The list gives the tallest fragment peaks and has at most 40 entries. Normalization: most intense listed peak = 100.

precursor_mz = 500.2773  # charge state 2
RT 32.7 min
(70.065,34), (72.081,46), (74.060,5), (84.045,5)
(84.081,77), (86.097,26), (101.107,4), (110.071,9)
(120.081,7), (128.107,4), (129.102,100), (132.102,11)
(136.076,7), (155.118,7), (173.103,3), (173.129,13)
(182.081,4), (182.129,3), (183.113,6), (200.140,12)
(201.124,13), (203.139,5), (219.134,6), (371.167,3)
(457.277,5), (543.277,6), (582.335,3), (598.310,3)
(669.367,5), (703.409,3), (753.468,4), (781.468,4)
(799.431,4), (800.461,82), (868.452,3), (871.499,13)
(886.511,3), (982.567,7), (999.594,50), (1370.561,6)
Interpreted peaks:
  70.065 Imm-P
  72.081 Imm-V
  74.060 Imm-T
  84.045 Imm-E-H2O
  84.081 Imm-K-NH3
  86.097 Imm-L/I
  101.107 Imm-K
  132.102 y1
  173.129 a2
  183.113 b2-H2O
  201.124 b2
  203.139 y2
  457.277 b4
  543.277 y5
  799.431 y7
  868.452 b8
ID: VTKQPENAL (confidence 99%)
Calculated mass: 998.5397 Da
Precursor error: +0.4 ppm
Matched intensity: 43%
Backbone bonds with an ion: 4 of 8
Protein match: Myb-binding protein 1A (MYBBP1A, Q9BQG0)
Taxon: Homo sapiens
Observed mass: 998.540 Da
Stretches of unproven order: V1-T2, K3-Q4, P5-N7

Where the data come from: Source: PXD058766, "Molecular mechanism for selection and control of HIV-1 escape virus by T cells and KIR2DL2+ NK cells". The study's record names Homo sapiens and Human immunodeficiency virus 1. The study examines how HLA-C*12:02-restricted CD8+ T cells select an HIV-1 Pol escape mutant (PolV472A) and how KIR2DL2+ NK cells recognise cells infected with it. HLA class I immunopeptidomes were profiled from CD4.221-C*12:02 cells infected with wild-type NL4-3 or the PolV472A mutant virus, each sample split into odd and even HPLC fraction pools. Experimental condition: strain: CD4.221-C*12:02; material: B lymphoblastoid cells; treatment: HIV-1 NL4-3 PolV472A infection; genotype: virus Pol V472A mutant; time: 3 days post infection; extract: HLA class I peptides (W6/32 immunoprecipitation); fraction: even fraction pool. Protease treatment was omitted before the peptides were measured. The instrument in this experiment was Q Exactive HF.